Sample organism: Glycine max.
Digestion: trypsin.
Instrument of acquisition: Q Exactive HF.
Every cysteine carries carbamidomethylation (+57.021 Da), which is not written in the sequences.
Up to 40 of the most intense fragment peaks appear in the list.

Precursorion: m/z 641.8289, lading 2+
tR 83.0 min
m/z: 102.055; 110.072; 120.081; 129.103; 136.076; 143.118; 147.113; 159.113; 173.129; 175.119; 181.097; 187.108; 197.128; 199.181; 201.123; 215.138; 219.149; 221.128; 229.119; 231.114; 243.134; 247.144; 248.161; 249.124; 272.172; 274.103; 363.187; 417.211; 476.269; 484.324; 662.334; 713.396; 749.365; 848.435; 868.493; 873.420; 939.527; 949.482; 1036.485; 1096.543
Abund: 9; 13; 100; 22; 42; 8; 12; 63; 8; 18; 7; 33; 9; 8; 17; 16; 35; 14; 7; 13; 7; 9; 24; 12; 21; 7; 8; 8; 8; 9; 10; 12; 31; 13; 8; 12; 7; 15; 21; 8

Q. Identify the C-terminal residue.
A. It is lysine (K).

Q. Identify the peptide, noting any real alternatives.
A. SVFTVSGEIDTK
Posterior probability: 0.99

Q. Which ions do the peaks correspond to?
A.
imm. E	102.055
imm. F	120.081
y1-H2O	129.103
y1	147.113
a2	159.113
internal TV-CO	173.129
b2	187.108
internal TV	201.123
internal EI-CO	215.138
internal VF-CO	219.149
internal FT-CO	221.128
internal ID	229.119
internal FT-H2O	231.114
internal EI	243.134
internal VF	247.144
y2	248.161
internal FT	249.124
internal SGE	274.103
y3	363.187
b4-H2O	417.211
y4	476.269
y6	662.334
y7	749.365
y8	848.435
y9	949.482
y10	1096.543

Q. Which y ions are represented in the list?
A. y1, y2, y3, y4, y6, y7, y8, y9 and y10.

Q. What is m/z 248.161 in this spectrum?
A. Assignment for m/z 248.161: y2, i.e. the last 2 residues (TK), charge 1+.

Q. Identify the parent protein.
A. Uncharacterized protein (LOC100818855, C6TAH8), residues 249 to 260; number of other genes with the same peptide: 1.